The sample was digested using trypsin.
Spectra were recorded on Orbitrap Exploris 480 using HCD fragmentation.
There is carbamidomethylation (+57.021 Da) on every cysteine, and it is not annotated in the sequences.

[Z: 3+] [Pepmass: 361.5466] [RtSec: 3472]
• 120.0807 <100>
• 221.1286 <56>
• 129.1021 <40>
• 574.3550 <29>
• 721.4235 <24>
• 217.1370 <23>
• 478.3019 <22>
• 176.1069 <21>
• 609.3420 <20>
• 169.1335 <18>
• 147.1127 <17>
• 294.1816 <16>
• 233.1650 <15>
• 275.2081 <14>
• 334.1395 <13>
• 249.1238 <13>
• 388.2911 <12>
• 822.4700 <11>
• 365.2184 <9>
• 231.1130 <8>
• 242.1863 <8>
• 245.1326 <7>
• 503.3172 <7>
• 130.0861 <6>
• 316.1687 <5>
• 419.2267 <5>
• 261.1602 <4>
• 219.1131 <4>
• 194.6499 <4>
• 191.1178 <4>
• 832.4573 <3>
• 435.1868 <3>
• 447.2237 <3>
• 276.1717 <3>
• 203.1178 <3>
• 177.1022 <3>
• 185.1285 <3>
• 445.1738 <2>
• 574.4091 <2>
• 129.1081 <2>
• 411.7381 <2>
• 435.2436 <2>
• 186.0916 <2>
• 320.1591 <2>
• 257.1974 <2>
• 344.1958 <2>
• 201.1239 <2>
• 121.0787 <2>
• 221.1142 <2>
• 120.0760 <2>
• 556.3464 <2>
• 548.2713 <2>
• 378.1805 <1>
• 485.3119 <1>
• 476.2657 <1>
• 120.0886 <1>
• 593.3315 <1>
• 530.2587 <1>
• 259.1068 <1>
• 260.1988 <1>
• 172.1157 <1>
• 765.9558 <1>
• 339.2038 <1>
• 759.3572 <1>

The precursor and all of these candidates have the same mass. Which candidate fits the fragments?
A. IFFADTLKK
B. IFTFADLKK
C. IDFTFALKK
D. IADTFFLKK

Answer: B
How many b and y ions match? 7 for A, 10 for B, 4 for C and 6 for D.

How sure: 0.99
Peak labels: imm F = 120.08, y(1)-18 = 129.10, y(1)-17 = 130.09, y(1) = 147.11, int. FA-28 = 191.12, y(3)(2+) = 194.65, int. FA = 219.11, int. FT-28 = 221.13, int. FT-18 = 231.11, a(2) = 233.17, int. LK = 242.19, int. FT = 249.12, y(2)-18 = 257.20, b(2) = 261.16, y(2) = 275.21, int. TFA = 320.16, int. FAD = 334.14, b(3)-18 = 344.20, y(3) = 388.29, y(7)(2+) = 411.74, int. TFAD = 435.19, int. FADL = 447.22, y(8)-18(2+) = 476.27, y(4)-18 = 485.31, y(4) = 503.32, y(5)-18 = 556.35, y(5) = 574.36, y(6) = 721.42, y(7) = 822.47